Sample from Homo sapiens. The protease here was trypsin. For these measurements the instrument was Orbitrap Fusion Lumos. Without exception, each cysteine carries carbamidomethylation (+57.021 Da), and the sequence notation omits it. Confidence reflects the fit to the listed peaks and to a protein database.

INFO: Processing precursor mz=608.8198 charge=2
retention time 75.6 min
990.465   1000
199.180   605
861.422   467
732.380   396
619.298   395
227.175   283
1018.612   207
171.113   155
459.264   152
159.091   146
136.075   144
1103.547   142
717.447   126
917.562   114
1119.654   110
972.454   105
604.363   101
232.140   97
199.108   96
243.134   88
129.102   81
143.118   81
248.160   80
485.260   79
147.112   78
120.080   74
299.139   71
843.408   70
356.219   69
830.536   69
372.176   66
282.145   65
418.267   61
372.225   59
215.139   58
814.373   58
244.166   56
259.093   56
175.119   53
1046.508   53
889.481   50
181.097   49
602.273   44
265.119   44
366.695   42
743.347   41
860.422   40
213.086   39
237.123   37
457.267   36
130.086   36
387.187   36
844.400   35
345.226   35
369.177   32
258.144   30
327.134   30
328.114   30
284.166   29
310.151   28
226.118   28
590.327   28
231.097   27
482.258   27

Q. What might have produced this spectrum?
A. LLEEICNLGR (0.99)

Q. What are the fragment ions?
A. 143.118: int. LG-CO; 171.113: int. LG; 175.119: y1; 199.180: a2; 215.139: int. LE-CO; 227.175: b2; 231.097: int. EE-CO; 232.140: y2; 243.134: int. LE; 259.093: int. EE; 310.151: y5++; 345.226: y3; 356.219: b3; 366.695: y6++; 372.176: int. LEE; 457.267: a4; 459.264: y4; 485.260: b4; 602.273: y5-NH3; 619.298: y5; 732.380: y6; 843.408: y7-H2O; 844.400: y7-NH3; 861.422: y7; 972.454: y8-H2O; 990.465: y8; 1103.547: y9